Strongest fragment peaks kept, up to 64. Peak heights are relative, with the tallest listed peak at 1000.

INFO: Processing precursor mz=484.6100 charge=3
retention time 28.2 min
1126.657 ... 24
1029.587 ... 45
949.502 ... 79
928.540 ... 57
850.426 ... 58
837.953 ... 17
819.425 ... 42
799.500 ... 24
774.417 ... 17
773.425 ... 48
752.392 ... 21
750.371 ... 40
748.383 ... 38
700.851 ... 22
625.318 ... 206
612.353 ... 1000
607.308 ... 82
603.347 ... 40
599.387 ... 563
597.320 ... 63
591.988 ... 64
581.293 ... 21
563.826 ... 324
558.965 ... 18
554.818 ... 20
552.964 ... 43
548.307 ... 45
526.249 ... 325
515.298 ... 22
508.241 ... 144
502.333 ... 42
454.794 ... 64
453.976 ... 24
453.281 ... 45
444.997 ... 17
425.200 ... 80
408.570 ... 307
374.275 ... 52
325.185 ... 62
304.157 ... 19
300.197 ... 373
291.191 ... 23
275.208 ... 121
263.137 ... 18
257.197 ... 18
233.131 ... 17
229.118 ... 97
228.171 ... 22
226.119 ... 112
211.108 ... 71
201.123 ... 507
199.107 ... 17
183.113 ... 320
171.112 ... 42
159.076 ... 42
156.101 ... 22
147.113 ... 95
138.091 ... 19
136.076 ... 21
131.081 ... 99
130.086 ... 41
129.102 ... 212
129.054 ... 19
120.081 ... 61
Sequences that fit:
1) EVPPTETVPQVKK | 0.99
Error: +3.5 ppm; Cleavages seen: 10 of 12; Species: Homo sapiens; Precursor neutral mass: 1450.808 Da; Stretches of unproven order: E1-V2, T7-V8
Annotated peaks: 129.10 y_1-H2O, 130.09 y_1-NH3, 147.11 y_1, 171.11 internal PT-CO, 199.11 internal PT, 201.12 a_2, 211.11 b_2-H2O, 226.12 internal PQ, 228.17 internal VK, 229.12 b_2, 257.20 y_2-H2O, 275.21 y_2, 300.20 y_5^2, 325.19 internal VPQ, 374.28 y_3, 408.57 y_11^3, 425.20 internal PPTE, 453.28 internal PQVK, 502.33 y_4, 515.30 y_9^2, 526.25 internal PPTET, 554.82 y_10-H2O^2, 563.83 y_10^2, 599.39 y_5, 603.35 y_11-H2O^2, 612.35 y_11^2, 625.32 internal PPTETV, 799.50 y_7, 928.54 y_8, 1029.59 y_9

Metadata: Sample origin: Homo sapiens. Digestion of the proteins employed trypsin. The data were collected using HCD fragmentation.